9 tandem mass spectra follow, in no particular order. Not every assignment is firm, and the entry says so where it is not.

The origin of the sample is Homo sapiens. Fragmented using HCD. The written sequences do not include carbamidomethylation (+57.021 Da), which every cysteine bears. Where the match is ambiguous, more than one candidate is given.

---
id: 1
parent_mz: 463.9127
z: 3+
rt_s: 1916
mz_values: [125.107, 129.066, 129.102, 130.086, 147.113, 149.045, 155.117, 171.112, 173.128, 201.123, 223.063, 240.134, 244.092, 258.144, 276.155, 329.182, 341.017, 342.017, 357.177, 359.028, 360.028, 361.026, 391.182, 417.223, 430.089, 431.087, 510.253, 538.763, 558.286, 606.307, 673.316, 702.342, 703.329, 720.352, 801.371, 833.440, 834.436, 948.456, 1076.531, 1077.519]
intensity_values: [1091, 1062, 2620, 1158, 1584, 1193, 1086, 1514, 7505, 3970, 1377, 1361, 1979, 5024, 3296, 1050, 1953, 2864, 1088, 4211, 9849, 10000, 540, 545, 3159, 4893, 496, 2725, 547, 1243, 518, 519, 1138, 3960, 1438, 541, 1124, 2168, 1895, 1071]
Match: LSLGADINSKDEK
Estimated probability: 99%
Alternatives: none
Mass error: +1.1 ppm | Species: Homo sapiens
Identified fragments:
129.066 → GA internal
129.102 → y1-H2O+
130.086 → y1-NH3+
147.113 → y1+
171.112 → LG internal
173.128 → a2+
201.123 → b2+
244.092 → GAD internal
258.144 → y2-H2O+
276.155 → y2+
329.182 → SLGA internal
357.177 → LGAD internal
391.182 → y3+
417.223 → y7++
510.253 → y9++
538.763 → y10++
606.307 → y5+
702.342 → y6-H2O+
703.329 → y6-NH3+
720.352 → y6+
833.440 → y7+
948.456 → y8+
1076.531 → y10+

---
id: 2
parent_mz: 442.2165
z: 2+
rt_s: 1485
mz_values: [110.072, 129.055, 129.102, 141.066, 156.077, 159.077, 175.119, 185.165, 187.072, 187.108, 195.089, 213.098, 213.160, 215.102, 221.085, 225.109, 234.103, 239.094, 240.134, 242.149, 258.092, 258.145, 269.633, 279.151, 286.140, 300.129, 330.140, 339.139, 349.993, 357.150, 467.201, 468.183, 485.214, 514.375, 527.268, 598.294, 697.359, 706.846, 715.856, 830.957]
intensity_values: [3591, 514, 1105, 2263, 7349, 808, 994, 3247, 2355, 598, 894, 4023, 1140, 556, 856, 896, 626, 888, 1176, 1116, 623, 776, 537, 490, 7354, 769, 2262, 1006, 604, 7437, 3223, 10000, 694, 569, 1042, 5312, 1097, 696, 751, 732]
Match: ADVLQGSGH
Estimated probability: 99%
Alternatives: none
Mass error: -1.2 ppm | Species: Homo sapiens
Identified fragments:
110.072 → H immonium
156.077 → y1+
159.077 → a2+
185.165 → VL-CO internal
187.072 → b2+
187.108 → DV-CO internal
195.089 → y2-H2O+
213.098 → y2+
213.160 → VL internal
215.102 → DV internal
234.103 → y5-H2O++
242.149 → LQ internal
258.145 → a3+
286.140 → b3+
300.129 → y3+
330.140 → QGSG internal
339.139 → y4-H2O+
357.150 → y4+
467.201 → y5-H2O+
468.183 → y5-NH3+
485.214 → y5+
598.294 → y6+
697.359 → y7+

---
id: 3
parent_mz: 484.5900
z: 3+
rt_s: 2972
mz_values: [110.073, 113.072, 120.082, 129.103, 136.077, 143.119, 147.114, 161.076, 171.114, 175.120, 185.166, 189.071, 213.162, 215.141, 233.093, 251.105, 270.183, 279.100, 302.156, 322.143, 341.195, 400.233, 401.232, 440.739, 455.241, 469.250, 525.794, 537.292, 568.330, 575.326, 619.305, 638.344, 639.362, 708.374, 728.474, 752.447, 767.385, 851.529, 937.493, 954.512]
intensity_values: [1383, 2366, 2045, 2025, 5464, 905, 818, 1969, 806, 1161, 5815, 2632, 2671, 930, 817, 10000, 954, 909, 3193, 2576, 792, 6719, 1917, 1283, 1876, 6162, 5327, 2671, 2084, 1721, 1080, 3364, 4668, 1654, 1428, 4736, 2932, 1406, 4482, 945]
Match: [Acetyl]-M[Oxidation]IVIGLETHPAGR
Estimated probability: 90%
Alternatives: none
Mass error: -8.3 ppm | Species: Homo sapiens
Identified fragments:
110.073 → H immonium
175.120 → y1+
270.183 → VIG internal
400.233 → y4+
440.739 → y8++
469.250 → y9++
525.794 → y10++
537.292 → y5+
575.326 → y11++
638.344 → y6+
767.385 → y7+
937.493 → y9+

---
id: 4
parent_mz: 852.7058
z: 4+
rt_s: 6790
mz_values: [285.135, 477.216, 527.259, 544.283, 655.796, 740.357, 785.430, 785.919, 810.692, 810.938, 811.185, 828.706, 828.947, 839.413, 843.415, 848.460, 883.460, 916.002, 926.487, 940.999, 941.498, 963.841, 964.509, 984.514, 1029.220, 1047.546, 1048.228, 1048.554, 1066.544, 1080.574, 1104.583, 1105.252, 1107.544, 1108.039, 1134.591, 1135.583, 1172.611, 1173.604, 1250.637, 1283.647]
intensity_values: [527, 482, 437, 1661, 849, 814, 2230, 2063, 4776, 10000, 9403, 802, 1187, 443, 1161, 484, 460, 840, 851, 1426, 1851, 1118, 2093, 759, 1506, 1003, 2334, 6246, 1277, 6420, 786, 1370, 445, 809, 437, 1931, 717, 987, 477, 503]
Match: PAPGPVLQYRVVYSPVDGTRPSESIVVPGNTR
Estimated probability: 90%
Alternatives: none
Mass error: -1.7 ppm | Species: Homo sapiens
Identified fragments:
527.259 → y5-NH3+
544.283 → y5+
785.430 → y15++
848.460 → prec-NH3++++
883.460 → y24+++
940.999 → y18++
941.498 → y18++ isotope
963.841 → y26+++
984.514 → y19++
1029.220 → y28+++
1048.228 → y29+++
1048.554 → y29+++ isotope
1080.574 → y30+++

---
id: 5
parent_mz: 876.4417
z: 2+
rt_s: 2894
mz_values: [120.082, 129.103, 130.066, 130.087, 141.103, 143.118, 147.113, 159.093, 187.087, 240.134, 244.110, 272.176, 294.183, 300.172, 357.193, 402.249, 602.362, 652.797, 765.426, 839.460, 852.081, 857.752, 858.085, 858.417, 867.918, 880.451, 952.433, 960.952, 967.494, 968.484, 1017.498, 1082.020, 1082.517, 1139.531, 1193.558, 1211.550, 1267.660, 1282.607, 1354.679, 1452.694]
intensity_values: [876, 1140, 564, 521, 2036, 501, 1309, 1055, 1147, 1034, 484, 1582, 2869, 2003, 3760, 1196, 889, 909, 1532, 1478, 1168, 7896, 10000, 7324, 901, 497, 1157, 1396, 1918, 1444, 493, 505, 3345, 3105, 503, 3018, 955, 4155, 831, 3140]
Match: LWGLAEDSDYTVQVR
Estimated probability: 99%
Alternatives: none
Mass error: +9.3 ppm | Species: Homo sapiens
Identified fragments:
159.093 → W immonium
272.176 → a2+
300.172 → b2+
357.193 → b3+
402.249 → y3+
602.362 → y5+
765.426 → y6+
867.918 → prec-NH3++
880.451 → y7+
967.494 → y8+
1082.517 → y9+
1193.558 → y10-H2O+
1211.550 → y10+
1282.607 → y11+
1452.694 → y13+

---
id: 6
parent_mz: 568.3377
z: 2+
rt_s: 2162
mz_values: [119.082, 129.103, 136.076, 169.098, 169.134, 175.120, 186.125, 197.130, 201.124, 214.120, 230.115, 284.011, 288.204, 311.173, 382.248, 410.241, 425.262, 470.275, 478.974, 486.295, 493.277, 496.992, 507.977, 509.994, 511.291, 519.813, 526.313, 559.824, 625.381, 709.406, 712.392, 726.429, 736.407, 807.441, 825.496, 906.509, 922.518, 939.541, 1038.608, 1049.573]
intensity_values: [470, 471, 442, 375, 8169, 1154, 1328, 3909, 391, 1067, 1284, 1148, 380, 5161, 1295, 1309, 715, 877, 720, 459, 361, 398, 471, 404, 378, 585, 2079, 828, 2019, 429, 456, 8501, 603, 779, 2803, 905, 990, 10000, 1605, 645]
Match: PVNVTVTHLR
Estimated probability: 99%
Alternatives: none
Mass error: +8.7 ppm | Species: Homo sapiens
Identified fragments:
169.134 → a2+
175.120 → y1+
186.125 → VN-CO internal
197.130 → b2+
201.124 → VT internal
214.120 → VN internal
288.204 → y2+
311.173 → b3+
382.248 → a4+
410.241 → b4+
425.262 → y3+
470.275 → y8++
493.277 → b5-H2O+
511.291 → b5+
519.813 → y9++
526.313 → y4+
559.824 → prec-NH3++
625.381 → y5+
709.406 → y6-NH3+
726.429 → y6+
825.496 → y7+
922.518 → y8-NH3+
939.541 → y8+
1038.608 → y9+

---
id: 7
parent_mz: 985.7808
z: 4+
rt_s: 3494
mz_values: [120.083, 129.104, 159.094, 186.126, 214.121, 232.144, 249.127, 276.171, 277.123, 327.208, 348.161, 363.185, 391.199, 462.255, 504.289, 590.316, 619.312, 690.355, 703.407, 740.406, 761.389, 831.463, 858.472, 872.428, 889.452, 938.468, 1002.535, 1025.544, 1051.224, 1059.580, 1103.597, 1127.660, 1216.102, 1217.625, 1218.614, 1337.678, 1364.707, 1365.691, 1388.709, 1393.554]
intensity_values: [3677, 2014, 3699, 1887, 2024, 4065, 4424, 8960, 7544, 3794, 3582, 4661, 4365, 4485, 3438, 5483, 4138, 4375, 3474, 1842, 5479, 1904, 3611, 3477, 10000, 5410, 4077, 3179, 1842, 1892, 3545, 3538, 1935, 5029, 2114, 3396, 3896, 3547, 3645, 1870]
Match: IIIDNCKKLGLVFDNVVGIVEVINSQDIQIQVMGR
Estimated probability: 60%
Alternatives: something else, probability 40%
Identified fragments:
120.083 → F immonium
232.144 → y2+
363.185 → y3+
462.255 → y4+
590.316 → y5+
703.407 → y6+
831.463 → y7+
1059.580 → y9+
1388.709 → y12+

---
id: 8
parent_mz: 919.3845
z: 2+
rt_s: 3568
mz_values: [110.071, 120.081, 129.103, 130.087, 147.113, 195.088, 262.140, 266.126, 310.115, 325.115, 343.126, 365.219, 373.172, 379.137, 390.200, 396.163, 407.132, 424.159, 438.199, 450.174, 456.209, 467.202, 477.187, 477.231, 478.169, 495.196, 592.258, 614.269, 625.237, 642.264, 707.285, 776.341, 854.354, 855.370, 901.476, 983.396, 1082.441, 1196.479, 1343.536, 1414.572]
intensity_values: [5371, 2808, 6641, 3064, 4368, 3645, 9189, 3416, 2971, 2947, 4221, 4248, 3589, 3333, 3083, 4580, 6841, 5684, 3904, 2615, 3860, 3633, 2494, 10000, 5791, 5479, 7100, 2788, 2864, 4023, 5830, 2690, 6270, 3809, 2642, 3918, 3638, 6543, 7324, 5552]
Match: NN[Deamidated]GHAFNVEFDDSQDK
Estimated probability: 95%
Alternatives: none
Mass error: -0.3 ppm | Species: Homo sapiens
Identified fragments:
110.071 → H immonium
120.081 → F immonium
129.103 → y1-H2O+
130.087 → y1-NH3+
147.113 → y1+
195.088 → GH internal
262.140 → y2+
266.126 → GHA internal
310.115 → N[Deamidated]GH internal
373.172 → y3-NH3+
390.200 → y3+
396.163 → a4+
407.132 → b4-NH3+
424.159 → b4+
467.202 → a5+
477.187 → b5-H2O+
477.231 → y4+
478.169 → b5-NH3+
495.196 → b5+
592.258 → y5+
614.269 → a6+
625.237 → b6-NH3+
642.264 → b6+
707.285 → y6+
776.341 → y13++
854.354 → y7+
855.370 → b8+
983.396 → y8+
1343.536 → b12-H2O+

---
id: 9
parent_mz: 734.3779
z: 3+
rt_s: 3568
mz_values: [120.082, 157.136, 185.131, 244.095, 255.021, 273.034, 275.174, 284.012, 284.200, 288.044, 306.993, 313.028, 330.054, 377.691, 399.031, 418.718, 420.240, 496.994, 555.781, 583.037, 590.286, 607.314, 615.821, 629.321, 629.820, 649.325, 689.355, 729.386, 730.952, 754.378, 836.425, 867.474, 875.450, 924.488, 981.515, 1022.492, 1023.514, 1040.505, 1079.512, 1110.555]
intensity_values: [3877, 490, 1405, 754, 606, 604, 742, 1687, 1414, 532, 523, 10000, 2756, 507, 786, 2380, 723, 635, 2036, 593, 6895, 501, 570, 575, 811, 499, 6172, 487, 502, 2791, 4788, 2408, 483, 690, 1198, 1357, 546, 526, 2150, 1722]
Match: VRMPHQLFIGGEFVDAEGAK
Estimated probability: 90%
Alternatives: none
Mass error: +0.9 ppm | Species: Homo sapiens
Identified fragments:
120.082 → F immonium
244.095 → GGE internal
275.174 → y3+
418.718 → y8++
590.286 → y6+
649.325 → y18+++
689.355 → y7+
836.425 → y8+
1022.492 → y10+
1079.512 → y11+